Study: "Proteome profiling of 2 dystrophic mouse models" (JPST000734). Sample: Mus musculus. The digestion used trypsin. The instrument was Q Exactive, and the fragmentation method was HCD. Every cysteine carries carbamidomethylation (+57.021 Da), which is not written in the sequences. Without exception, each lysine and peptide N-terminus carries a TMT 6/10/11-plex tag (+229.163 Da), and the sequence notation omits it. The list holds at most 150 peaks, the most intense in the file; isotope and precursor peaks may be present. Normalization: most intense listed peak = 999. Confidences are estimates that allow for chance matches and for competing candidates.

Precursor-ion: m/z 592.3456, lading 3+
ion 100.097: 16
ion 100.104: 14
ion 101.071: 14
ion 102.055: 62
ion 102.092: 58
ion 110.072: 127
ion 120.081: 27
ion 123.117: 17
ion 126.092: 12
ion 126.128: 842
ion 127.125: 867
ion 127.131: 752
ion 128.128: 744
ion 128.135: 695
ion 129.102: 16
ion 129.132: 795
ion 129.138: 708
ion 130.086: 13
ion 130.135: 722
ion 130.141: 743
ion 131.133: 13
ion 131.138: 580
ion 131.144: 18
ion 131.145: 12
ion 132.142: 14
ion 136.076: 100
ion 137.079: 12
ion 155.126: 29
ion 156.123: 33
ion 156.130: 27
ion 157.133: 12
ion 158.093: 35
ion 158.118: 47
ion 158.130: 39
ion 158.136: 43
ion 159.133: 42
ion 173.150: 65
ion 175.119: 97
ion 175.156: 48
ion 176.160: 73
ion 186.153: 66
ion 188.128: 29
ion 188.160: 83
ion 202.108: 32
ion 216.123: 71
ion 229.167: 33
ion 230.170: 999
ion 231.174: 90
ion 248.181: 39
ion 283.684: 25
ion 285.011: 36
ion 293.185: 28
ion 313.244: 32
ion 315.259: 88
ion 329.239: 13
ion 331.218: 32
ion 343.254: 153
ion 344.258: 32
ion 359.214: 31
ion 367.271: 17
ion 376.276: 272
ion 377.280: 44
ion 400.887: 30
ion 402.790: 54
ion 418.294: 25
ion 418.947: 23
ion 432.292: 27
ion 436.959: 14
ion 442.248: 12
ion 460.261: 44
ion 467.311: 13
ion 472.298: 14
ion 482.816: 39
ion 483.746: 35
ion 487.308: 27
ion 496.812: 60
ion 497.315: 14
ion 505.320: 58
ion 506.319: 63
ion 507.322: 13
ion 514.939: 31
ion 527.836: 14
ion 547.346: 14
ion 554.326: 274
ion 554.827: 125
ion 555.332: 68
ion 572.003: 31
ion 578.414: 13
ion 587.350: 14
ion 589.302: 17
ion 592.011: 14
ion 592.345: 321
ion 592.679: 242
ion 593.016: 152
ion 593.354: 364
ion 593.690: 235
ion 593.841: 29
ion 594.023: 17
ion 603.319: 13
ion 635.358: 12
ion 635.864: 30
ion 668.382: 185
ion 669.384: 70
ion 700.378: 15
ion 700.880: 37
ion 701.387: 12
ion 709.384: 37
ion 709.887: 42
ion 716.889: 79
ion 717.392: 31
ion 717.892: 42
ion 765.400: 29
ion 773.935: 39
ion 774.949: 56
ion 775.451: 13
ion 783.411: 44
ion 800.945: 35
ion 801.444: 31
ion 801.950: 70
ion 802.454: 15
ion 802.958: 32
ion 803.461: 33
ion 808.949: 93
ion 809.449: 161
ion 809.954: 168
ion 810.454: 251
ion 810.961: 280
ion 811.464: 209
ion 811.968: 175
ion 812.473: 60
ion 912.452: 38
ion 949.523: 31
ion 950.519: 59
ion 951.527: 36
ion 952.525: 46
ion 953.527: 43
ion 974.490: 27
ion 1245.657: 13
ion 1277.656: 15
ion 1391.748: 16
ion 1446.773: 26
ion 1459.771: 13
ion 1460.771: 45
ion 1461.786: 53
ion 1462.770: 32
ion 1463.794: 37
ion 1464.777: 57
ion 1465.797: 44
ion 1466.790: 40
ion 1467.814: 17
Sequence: LYKEN[Deamidated]YEK (confidence 99%)
Modifications: deamidation on N5
Precursor error: +1.6 ppm
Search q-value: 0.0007
Protein's organism: Mus musculus
Measured neutral mass: 1774.015 Da
Order not fixed by the main ion series: none
What each peak is:
* 376.276 = y1
* 505.320 = y2
* 668.382 = y3
* 783.411 = y4
* 912.452 = y5
* 635.358 = y6²⁺
* 716.889 = y7²⁺
* 343.254 = b1
* 506.319 = b2
* 432.292 = b3²⁺
* 496.812 = b4²⁺
* 554.326 = b5²⁺
* 635.864 = b6²⁺
* 700.378 = b7²⁺
* 487.308 = y2-H2O
* 765.400 = y4-H2O
* 315.259 = a1
* 592.345 = p³⁺
* 102.055 = imm. E
* 136.076 = imm. Y
* 230.170 = cleaved tag
* 126.128 = tag reporter
* 127.125 = tag reporter
* 127.131 = tag reporter
* 128.128 = tag reporter
* 128.135 = tag reporter
* 129.132 = tag reporter
* 129.138 = tag reporter
* 130.135 = tag reporter
* 130.141 = tag reporter
* 131.133 = tag reporter
* 131.138 = tag reporter
* 131.144 = tag reporter
* 131.145 = tag reporter
* 132.142 = tag reporter+i
* 137.079 = imm. Y+i
* 231.174 = cleaved tag+i
* 344.258 = b1+i
* 377.280 = y1+i
* 497.315 = b4²⁺+i
* 507.322 = b2+i
* 554.827 = b5²⁺+i
* 555.332 = b5²⁺+2i
* 592.679 = p³⁺+i
* 593.016 = p³⁺+2i
* 669.384 = y3+i
* 717.392 = y7²⁺+i
* 717.892 = y7²⁺+2i